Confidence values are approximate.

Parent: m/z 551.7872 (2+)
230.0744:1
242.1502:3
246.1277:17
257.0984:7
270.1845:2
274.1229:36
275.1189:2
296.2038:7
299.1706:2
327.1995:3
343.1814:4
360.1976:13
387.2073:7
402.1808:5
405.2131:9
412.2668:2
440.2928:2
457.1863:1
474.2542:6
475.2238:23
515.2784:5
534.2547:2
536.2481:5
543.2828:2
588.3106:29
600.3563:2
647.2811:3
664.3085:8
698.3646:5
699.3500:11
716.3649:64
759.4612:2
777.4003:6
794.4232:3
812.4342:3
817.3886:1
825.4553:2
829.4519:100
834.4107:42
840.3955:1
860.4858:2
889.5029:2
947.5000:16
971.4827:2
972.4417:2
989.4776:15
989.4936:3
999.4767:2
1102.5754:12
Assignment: LC[+57.0215]LQIDNAR
Est. probability: 0.99
Modifications: carbamidomethylation on C2; Molecular formula: C45H79N15O15S; Calculated mass: 1101.5601 Da; Bonds covered: 6 of 8; Measured neutral mass: 1101.560 Da; Residues the ladder does not order: N7-R9
Labelled peaks: 230.0744: internal-DN, 242.1502: internal-LQ, 246.1277: a2, 274.1229: b2, 360.1976: y3, 387.2073: b3, 402.1808: internal-C[+57.0215]LQ, 475.2238: y4, 543.2828: prec-NH3^2+, 588.3106: y5, 698.3646: y6-H2O, 699.3500: y6-NH3, 716.3649: y6, 812.4342: y7-NH3, 829.4519: y7, 840.3955: b7-NH3, 971.4827: y8-H2O, 972.4417: y8-NH3, 989.4776: y8

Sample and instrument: Sample species: Oncorhynchus mykiss. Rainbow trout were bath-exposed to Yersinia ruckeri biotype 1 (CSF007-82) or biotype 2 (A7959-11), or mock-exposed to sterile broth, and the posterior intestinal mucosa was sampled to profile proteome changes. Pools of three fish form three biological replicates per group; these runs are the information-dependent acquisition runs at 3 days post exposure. Posterior intestinal mucosa scraped, pooled from 3 fish, lysed in urea/thiourea/CHAPS buffer, FASP digestion with trypsin/Lys-C, iRT peptides spiked; microflow C18 LC on TripleTOF 5600+, information-dependent acquisition (Top-40) for library, SWATH for quantification. Conditions of this sample: material: posterior intestinal mucosa; treatment: mock exposure (sterile tryptic soya broth); time: 3 days post exposure; extract: FASP tryptic digest. Proteolysis was carried out with trypsin. The peptides were measured on TripleTOF 5600.